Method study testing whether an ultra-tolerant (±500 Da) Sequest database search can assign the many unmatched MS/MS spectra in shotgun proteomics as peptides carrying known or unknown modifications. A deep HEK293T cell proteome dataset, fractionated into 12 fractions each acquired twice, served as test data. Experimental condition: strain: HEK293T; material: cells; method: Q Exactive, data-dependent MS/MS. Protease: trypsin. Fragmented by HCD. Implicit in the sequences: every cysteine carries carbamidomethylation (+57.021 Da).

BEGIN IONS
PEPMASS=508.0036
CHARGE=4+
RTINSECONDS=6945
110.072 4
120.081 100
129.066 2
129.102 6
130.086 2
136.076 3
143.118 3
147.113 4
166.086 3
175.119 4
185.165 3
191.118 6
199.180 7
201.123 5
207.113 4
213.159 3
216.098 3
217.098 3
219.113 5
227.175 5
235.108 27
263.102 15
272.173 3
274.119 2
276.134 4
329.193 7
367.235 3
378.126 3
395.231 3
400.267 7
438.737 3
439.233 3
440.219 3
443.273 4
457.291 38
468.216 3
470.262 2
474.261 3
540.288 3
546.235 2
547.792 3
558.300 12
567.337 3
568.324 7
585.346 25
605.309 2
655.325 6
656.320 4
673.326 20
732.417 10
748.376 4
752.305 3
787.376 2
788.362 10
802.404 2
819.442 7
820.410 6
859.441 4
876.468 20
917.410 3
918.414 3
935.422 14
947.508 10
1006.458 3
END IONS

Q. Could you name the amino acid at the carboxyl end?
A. K, that is, lysine.

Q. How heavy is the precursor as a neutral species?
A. Neutral mass = 4 × (m/z − 1.00728) = 2027.985 Da.

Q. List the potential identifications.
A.
#1 RKGTDDFDFAGSFQGPRK: high

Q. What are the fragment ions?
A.
ion	m/z
imm F	120.081
internal-AG	129.066
y1-H2O	129.102
y1-NH3	130.086
y1	147.113
internal-FA-CO	191.118
internal-SF-CO	207.113
internal-AGS	216.098
internal-SF-H2O	217.098
internal-FA	219.113
internal-SF	235.108
internal-DF	263.102
internal-FQ	276.134
y3	400.267
y8²⁺	438.737
b4	443.273
y4	457.291
b8²⁺	468.216
y9²⁺	474.261
b5-H2O	540.288
y10²⁺	547.792
b5	558.300
y5-NH3	568.324
y5	585.346
y11²⁺	605.309
b6	673.326
y6	732.417
y7	819.442
y8-NH3	859.441
y8	876.468
b8-H2O	917.410
b8-H2O iso1	918.414
b8	935.422
y9	947.508